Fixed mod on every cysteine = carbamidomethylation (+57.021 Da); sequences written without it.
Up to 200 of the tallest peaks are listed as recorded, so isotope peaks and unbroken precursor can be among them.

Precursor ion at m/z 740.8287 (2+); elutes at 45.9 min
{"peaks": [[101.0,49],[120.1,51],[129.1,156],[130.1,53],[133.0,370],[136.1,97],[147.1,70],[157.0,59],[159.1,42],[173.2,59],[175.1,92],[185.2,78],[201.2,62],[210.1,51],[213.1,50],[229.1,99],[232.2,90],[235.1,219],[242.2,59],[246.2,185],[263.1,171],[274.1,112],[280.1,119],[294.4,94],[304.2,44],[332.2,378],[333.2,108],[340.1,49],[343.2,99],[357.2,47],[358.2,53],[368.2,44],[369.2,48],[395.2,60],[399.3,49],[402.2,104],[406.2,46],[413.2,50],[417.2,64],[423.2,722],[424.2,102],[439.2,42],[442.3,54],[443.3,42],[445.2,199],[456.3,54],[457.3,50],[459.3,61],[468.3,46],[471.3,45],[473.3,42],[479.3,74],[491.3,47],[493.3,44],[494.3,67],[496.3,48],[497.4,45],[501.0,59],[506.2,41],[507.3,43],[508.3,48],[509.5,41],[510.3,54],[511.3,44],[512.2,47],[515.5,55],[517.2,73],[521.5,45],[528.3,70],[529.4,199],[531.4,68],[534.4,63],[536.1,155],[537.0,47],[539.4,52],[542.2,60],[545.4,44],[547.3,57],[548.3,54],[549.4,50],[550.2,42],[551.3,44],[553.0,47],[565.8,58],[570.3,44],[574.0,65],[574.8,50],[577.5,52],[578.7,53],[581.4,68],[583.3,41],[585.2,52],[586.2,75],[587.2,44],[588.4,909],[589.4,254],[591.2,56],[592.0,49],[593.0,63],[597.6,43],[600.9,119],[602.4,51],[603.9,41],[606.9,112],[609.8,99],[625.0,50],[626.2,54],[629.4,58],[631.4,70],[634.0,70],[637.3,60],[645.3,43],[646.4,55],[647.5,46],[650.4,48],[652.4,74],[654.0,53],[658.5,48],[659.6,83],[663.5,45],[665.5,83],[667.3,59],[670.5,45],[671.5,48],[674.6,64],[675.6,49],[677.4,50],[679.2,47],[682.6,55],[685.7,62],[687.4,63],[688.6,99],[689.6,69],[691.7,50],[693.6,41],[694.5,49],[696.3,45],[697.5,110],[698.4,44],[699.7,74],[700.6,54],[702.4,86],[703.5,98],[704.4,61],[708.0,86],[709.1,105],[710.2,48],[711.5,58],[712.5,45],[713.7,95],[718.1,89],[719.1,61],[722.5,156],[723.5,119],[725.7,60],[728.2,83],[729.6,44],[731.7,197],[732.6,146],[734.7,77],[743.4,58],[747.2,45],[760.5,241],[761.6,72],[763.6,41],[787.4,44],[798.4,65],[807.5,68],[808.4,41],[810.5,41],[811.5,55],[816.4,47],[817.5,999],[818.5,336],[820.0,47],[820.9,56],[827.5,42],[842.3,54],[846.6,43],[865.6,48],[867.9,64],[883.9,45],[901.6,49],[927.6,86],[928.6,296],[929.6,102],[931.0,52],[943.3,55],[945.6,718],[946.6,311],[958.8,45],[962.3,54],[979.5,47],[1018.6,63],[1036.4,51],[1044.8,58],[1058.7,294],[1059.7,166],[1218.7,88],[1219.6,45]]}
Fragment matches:
y(1)	175.1
y(2)	232.2
y(3)	333.2
y(5)	491.3
y(6)	588.4
y(7)	703.5
y(8)	760.5
y(9)	817.5
y(10)	945.6
y(11)	1058.7
y(12)	1218.7
b(2)	263.1
b(3)	423.2
y(6)-H2O	570.3
b(5)-H2O	646.4
a(2)	235.1
a(3)	395.2
a(4)	508.3
immonium F	120.1
b(3) isotope	424.2
y(6) isotope	589.4
y(8) isotope	761.6
y(9) isotope	818.5
y(10) isotope	946.6
y(11) isotope	1059.7
y(12) isotope	1219.6
Best hit: DFCIQGGDPTGTGR
Confidence: high, 99%
Calculated mass: 1479.6412 Da | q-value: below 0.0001 | Protein match: Peptidyl-prolyl cis-trans isomerase (TGME49_270560, A0A125YV51) | Species: Toxoplasma gondii

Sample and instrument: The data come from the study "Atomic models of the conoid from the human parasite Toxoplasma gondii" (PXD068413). The sample analysed here came from Toxoplasma gondii. Protease: trypsin. Measurements were performed with Orbitrap Eclipse as the instrument. Fragment masses are of low resolution, good to about 0.5 m/z.